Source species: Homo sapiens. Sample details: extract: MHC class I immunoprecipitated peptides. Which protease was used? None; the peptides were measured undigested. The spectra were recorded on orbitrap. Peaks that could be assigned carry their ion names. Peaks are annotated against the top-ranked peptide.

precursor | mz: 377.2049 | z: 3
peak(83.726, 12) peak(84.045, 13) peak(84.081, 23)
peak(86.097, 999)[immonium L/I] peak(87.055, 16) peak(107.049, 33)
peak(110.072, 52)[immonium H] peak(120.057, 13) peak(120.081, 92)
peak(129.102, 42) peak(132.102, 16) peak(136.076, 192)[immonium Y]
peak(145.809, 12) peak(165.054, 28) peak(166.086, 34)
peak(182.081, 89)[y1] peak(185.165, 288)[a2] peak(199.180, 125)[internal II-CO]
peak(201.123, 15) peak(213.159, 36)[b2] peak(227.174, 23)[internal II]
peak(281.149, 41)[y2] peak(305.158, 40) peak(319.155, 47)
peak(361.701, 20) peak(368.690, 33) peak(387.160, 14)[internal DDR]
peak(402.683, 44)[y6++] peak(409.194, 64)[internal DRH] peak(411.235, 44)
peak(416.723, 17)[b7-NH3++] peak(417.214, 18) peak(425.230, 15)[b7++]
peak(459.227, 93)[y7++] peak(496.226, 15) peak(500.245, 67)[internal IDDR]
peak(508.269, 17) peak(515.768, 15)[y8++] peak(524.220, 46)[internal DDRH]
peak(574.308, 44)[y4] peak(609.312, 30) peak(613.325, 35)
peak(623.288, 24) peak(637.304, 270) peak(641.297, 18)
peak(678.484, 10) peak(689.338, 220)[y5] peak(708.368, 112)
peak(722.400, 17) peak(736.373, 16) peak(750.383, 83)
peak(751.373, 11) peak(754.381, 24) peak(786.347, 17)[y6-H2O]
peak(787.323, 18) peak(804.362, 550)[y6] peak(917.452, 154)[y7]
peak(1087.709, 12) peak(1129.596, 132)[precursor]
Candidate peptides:
- VIIDDRHVY (0.99)
PTMs: none | Elemental formula: C51H80N14O15 | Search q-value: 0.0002 | Protein match: Polyphosphoinositide phosphatase (FIG4, Q92562) | Position in protein: 50-58 | Organism: Homo sapiens | Observed mass: 1128.593 Da | Order not shown by the fragments: R6-H7